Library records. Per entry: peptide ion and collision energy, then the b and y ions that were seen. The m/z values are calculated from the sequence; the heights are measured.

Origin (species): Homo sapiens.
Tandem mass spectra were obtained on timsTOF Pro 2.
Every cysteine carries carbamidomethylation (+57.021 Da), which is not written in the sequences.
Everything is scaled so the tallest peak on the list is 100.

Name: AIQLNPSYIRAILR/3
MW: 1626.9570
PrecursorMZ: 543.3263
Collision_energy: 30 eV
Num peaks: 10
313.187 22 b3
452.790 19 y7^2+
544.832 22 y9^2+
601.854 42 y10^2+
658.396 36 y11^2+
722.425 100 y12^2+
727.430 16 b13^2+
741.509 12 y6
904.573 10 y7
1088.657 13 y9

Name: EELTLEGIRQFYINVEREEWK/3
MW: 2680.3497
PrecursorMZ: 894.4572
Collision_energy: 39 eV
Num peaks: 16
372.177 64 b3
601.812 67 y9^2+
658.846 59 b11^2+
715.351 55 b6
876.421 38 y6
885.456 87 b8
898.958 89 y13^2+
967.997 26 b16^2+
975.489 58 y7
1048.532 52 y16^2+
1105.074 58 y17^2+
1110.568 100 b18^2+
1155.598 58 y18^2+
1169.616 6 b10
1175.090 34 b19^2+
1316.684 36 b11

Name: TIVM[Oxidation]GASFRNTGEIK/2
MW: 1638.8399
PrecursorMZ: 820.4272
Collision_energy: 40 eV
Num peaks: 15
260.197 99 y2
389.239 44 y3
446.261 69 y4
461.243 68 b4
817.453 54 y7
823.402 40 b8
964.521 41 y8
979.503 20 b9
1051.553 52 y9
1122.590 100 y10
1179.612 77 y11
1326.647 10 y12
1380.658 81 b13
1425.715 40 y13
1493.742 39 b14